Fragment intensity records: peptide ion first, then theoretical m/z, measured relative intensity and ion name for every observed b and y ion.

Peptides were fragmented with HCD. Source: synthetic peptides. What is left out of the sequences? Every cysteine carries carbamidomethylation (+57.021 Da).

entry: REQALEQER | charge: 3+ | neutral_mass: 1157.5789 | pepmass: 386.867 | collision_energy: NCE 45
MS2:
175.1190 -> 87 y1
207.6084 -> 6 b3++
286.1510 -> 81 b2
304.1616 -> 13 y2
414.2096 -> 100 b3
432.2201 -> 19 y3
485.2467 -> 31 b4
561.2627 -> 22 y4
598.3307 -> 3 b5
674.3468 -> 3 y5
//

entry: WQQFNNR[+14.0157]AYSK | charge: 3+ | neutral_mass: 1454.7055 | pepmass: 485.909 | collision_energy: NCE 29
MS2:
147.1128 -> 21 y1
199.1077 -> 2 y3++
234.1448 -> 33 y2
315.1452 -> 17 b2
376.7061 -> 2 y6++
397.2082 -> 8 y3
433.7276 -> 13 y7++
468.2453 -> 8 y4
507.2618 -> 47 y8++
571.2911 -> 100 y9++
635.3204 -> 59 y10++
655.3073 -> 6 b10++
752.4050 -> 11 y6
866.4479 -> 17 y7
1013.5163 -> 21 y8
//

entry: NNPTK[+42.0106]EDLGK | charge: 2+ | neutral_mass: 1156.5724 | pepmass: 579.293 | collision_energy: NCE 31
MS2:
147.1128 -> 7 y1
204.1343 -> 17 y2
229.0931 -> 30 b2
317.2183 -> 21 y3
326.1459 -> 2 b3
366.2003 -> 1 y6++
416.7242 -> 2 y7++
432.2453 -> 12 y4
465.2505 -> 94 y8++
522.2720 -> 4 y9++
561.2878 -> 21 y5
731.3934 -> 23 y6
832.4411 -> 28 y7
929.4938 -> 100 y8
1043.5367 -> 1 y9
//

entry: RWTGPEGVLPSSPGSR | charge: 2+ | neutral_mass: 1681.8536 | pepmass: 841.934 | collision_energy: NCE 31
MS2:
175.1190 -> 100 y1
416.2252 -> 30 y4
503.2572 -> 15 y5
687.3420 -> 54 y7
727.3522 -> 42 b6
800.4261 -> 36 y8
883.4421 -> 19 b8
956.5160 -> 43 y10
996.5261 -> 67 b9
1180.6110 -> 28 b11
1239.6328 -> 52 y13
1267.6429 -> 38 b12
1340.6804 -> 33 y14
1508.7493 -> 20 b15
1526.7598 -> 60 y15
//

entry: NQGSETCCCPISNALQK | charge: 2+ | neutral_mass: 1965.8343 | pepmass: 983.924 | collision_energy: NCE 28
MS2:
147.1128 -> 18 y1
243.1088 -> 59 b2
275.1714 -> 34 y2
300.1302 -> 16 b3
387.1623 -> 14 b4
388.2554 -> 30 y3
459.2926 -> 22 y4
516.2049 -> 13 b5
573.3355 -> 27 y5
617.2526 -> 5 b6
660.3675 -> 87 y6
675.8018 -> 4 y11++
726.3256 -> 4 y12++
777.2832 -> 6 b7
862.8737 -> 32 y15++
870.5043 -> 100 y8
926.9030 -> 12 y16++
1030.5350 -> 37 y9
1097.3445 -> 11 b9
1190.5657 -> 36 y10
1307.4813 -> 16 b11
1350.5963 -> 48 y11
1451.6439 -> 39 y12
1580.6865 -> 11 y13
1667.7186 -> 5 y14
1724.7401 -> 15 y15
//

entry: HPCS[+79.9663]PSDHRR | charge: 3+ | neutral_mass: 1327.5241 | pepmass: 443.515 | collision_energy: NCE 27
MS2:
175.1190 -> 14 y1
234.6431 -> 100 y3++
235.1190 -> 22 b2
292.1566 -> 4 y4++
384.1990 -> 85 y6++
467.6982 -> 4 y7++
468.2790 -> 6 y3
562.1479 -> 3 b4
596.2399 -> 39 y9++
767.3907 -> 3 y6
861.2597 -> 5 b7
//

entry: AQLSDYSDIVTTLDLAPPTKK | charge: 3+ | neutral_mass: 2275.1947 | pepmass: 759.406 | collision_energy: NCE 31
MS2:
147.1128 -> 4 y1
200.1030 -> 92 b2
275.2078 -> 2 y2
313.1870 -> 11 b3
400.2191 -> 2 b4
473.3082 -> 6 y4
515.2460 -> 1 b5
542.3240 -> 1 y10++
570.3610 -> 100 y5
592.8479 -> 2 y11++
641.3981 -> 18 y6
698.9241 -> 1 y13++
754.4822 -> 9 y7
756.4376 -> 3 y14++
799.9536 -> 5 y15++
869.5091 -> 21 y8
880.3683 -> 3 b8
938.9988 -> 4 y17++
993.4524 -> 2 b9
1039.0568 -> 12 y19++
1083.6409 -> 12 y10
1092.5208 -> 2 b10
1184.6885 -> 35 y11
1283.7570 -> 23 y12
1396.8409 -> 4 y13
1511.8679 -> 3 y14
1598.9000 -> 3 y15
//

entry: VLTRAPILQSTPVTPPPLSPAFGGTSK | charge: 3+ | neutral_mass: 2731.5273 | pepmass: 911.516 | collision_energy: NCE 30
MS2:
147.1128 -> 2 y1
213.1598 -> 3 b2
234.1448 -> 2 y2
432.7869 -> 4 b8++
449.2354 -> 2 y5
470.3085 -> 1 b4
496.8162 -> 9 b9++
540.3322 -> 4 b10++
541.3456 -> 5 b5
579.8113 -> 54 y12++
596.3038 -> 2 y6
628.3377 -> 100 y13++
678.8615 -> 8 y14++
739.4405 -> 3 b14++
751.4825 -> 15 b7
764.3937 -> 20 y8
776.9221 -> 4 y16++
851.4258 -> 12 y9
864.5665 -> 16 b8
964.5098 -> 3 y10
992.6251 -> 12 b9
1061.5626 -> 26 y11
1079.6571 -> 4 b10
1158.6154 -> 36 y12
1180.7048 -> 45 b11
1255.6681 -> 73 y13
1356.7158 -> 9 y14
1376.8260 -> 8 b13
1455.7842 -> 2 y15
1477.8737 -> 30 b14
1552.8369 -> 7 y16
//

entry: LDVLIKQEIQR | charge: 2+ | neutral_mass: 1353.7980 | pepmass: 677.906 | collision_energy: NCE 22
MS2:
175.1190 -> 8 y1
229.1183 -> 2 b2
303.1775 -> 6 y2
328.1867 -> 22 b3
401.2325 -> 1 y6++
416.2616 -> 7 y3
441.2708 -> 26 b4
457.7745 -> 2 y7++
514.3166 -> 18 y8++
545.3042 -> 9 y4
554.3548 -> 18 b5
563.8508 -> 100 y9++
621.3643 -> 6 y10++
673.3628 -> 34 y5
682.4498 -> 2 b6
801.4577 -> 46 y6
810.5084 -> 5 b7
914.5418 -> 25 y7
939.5510 -> 5 b8
1027.6259 -> 7 y8
1180.6936 -> 3 b10
//

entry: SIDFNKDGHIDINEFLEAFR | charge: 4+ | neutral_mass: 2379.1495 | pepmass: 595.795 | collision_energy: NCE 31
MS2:
175.1190 -> 14 y1
201.1234 -> 12 b2
316.1503 -> 12 b3
318.1792 -> 5 y5++
322.1874 -> 11 y2
391.7134 -> 1 y6++
393.2245 -> 41 y3
463.2187 -> 2 b4
507.7356 -> 4 b9++
522.2671 -> 100 y4
564.2776 -> 3 b10++
577.2617 -> 2 b5
621.7911 -> 26 b11++
635.3511 -> 67 y5
678.3331 -> 12 b12++
727.3517 -> 3 y18+++
735.3546 -> 28 b13++
782.4196 -> 10 y6
799.8759 -> 54 b14++
820.3835 -> 3 b7
873.4101 -> 10 b15++
911.4622 -> 1 y7
1014.4639 -> 3 b9
1127.5480 -> 3 b10
1242.5750 -> 2 b11
1355.6591 -> 1 b12
//

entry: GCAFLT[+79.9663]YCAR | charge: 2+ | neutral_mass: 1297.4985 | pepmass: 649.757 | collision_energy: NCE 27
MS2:
175.1190 -> 26 y1
218.0594 -> 80 b2
246.1561 -> 22 y2
289.0965 -> 100 b3
406.1867 -> 42 y3
432.1777 -> 9 y6++
436.1649 -> 21 b4
505.7119 -> 16 y7++
541.2305 -> 21 y8++
549.2490 -> 22 b5
569.2501 -> 54 y4
750.2640 -> 43 y5
863.3481 -> 54 y6
1010.4165 -> 73 y7
1081.4536 -> 72 y8
//

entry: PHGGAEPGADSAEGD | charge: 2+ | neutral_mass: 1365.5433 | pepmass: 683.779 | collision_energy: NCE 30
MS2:
134.0448 -> 23 y1
191.0663 -> 24 y2
235.1190 -> 18 b2
320.1089 -> 10 y3
391.1460 -> 6 y4
420.1990 -> 14 b5
445.1936 -> 10 b10++
488.7096 -> 28 b11++
524.2281 -> 23 b12++
549.2416 -> 100 b6
588.7495 -> 27 b13++
703.3158 -> 8 b8
774.3529 -> 29 b9
818.3163 -> 42 y9
889.3799 -> 19 b10
976.4119 -> 21 b11
1047.4490 -> 30 b12
1176.4916 -> 9 b13
//

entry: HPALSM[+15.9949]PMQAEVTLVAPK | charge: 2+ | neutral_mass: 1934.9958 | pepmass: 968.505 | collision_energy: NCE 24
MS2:
147.1128 -> 3 y1
235.1190 -> 53 b2
244.1656 -> 34 y2
306.1561 -> 3 b3
315.2027 -> 20 y3
414.2711 -> 6 y4
419.2401 -> 6 b4
506.2722 -> 3 b5
527.3552 -> 4 y5
605.2732 -> 6 b11++
628.4028 -> 4 y6
642.3550 -> 3 y12++
653.3076 -> 13 b6
654.8074 -> 5 b12++
705.3312 -> 13 b13++
727.4713 -> 3 y7
759.3887 -> 3 y14++
761.8733 -> 8 b14++
811.4075 -> 13 b15++
846.9260 -> 5 b16++
851.4493 -> 10 y16++
899.9757 -> 100 y17++
1009.4594 -> 3 b9
1209.5391 -> 4 b11
1283.7028 -> 29 y12
1308.6075 -> 3 b12
1409.6552 -> 3 b13
1430.7382 -> 3 y13
1517.7703 -> 11 y14
1522.7393 -> 4 b14
1621.8076 -> 10 b15
1630.8542 -> 6 y15
1692.8447 -> 22 b16
1701.8914 -> 34 y16
//